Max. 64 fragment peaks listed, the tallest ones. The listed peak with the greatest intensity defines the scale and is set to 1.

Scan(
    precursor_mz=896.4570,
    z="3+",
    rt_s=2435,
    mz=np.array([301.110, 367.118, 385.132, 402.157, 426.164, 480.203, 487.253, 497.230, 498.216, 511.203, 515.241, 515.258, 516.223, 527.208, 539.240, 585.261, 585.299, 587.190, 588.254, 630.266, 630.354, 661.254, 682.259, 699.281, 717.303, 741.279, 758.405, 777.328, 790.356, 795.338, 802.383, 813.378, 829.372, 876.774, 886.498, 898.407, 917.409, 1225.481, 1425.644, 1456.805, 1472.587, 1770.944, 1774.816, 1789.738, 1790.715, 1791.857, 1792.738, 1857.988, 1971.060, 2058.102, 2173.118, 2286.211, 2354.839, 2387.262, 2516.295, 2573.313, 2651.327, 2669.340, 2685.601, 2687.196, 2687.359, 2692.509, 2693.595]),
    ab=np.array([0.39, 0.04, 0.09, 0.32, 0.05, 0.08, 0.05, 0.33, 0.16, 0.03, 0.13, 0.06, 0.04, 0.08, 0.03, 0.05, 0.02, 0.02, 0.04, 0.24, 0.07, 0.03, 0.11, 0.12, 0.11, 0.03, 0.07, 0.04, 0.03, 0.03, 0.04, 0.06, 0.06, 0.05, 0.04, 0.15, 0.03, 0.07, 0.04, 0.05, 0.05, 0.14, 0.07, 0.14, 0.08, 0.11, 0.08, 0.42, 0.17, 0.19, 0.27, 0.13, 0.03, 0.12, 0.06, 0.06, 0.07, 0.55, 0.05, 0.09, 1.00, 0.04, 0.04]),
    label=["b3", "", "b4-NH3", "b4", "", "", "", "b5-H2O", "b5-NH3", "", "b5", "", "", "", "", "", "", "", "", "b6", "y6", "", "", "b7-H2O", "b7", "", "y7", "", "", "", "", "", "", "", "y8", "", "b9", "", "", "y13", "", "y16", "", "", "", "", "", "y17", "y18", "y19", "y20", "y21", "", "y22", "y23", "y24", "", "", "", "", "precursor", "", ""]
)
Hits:
#1 NGETLDSISSNLLETNLKQSSLPAR, very strong
Modifications: none | Bond coverage: 13 of 24 | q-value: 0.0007 | Source protein: Laccase BP76 (A0A0S3AND7)

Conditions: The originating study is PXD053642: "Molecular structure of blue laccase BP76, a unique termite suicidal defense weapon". Organism of origin: Neocapritermes taracua. Recorded for this sample: material: purified blue laccase BP76 protein; extract: LysC and trypsin digest. The digestion used trypsin. The measurements were made on timsTOF SCP.